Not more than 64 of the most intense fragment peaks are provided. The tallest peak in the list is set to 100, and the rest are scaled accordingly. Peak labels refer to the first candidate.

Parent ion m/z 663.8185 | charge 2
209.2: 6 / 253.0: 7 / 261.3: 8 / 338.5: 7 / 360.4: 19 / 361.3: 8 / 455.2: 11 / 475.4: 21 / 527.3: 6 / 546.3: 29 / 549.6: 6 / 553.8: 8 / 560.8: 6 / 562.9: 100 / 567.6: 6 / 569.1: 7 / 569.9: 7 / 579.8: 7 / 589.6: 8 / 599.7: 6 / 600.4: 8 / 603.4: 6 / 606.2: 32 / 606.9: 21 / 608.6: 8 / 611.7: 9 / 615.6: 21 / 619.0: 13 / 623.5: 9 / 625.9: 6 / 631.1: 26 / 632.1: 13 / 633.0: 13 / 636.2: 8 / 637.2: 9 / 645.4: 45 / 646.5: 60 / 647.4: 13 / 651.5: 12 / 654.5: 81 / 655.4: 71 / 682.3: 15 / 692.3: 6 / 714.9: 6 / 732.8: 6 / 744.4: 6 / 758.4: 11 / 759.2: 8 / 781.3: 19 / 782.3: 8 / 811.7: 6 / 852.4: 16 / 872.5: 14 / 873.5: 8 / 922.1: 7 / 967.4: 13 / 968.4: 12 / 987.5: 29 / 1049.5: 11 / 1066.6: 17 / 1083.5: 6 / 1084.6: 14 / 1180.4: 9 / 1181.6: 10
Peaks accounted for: 261.3 [y2], 360.4 [y3], 455.2 [b4], 475.4 [y4], 546.3 [y5], 562.9 [y10++], 606.2 [y11++], 645.4 [y6], 654.5 [p-H2O++], 682.3 [b6], 758.4 [y7], 781.3 [b7], 782.3 [b7 iso1], 852.4 [b8], 872.5 [y8], 873.5 [y8 iso1], 967.4 [b9], 987.5 [y9], 1049.5 [b10-NH3], 1066.6 [b10]
Peptide matches:
1. DSHDNLVADVNK [99%]
Modifications: none | Chemical formula: C54H87N17O22 | Intensity explained: 50% | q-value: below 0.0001 | Observed mass: 1325.622 Da | Residues the ladder does not order: N11-K12

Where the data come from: Species in the dataset: Bathymodiolus thermophilus and Bathymodiolus azoricus. The sample: material: gill tissue. Proteolysis was carried out with trypsin. Fragment masses are of low resolution, good to about 0.5 m/z.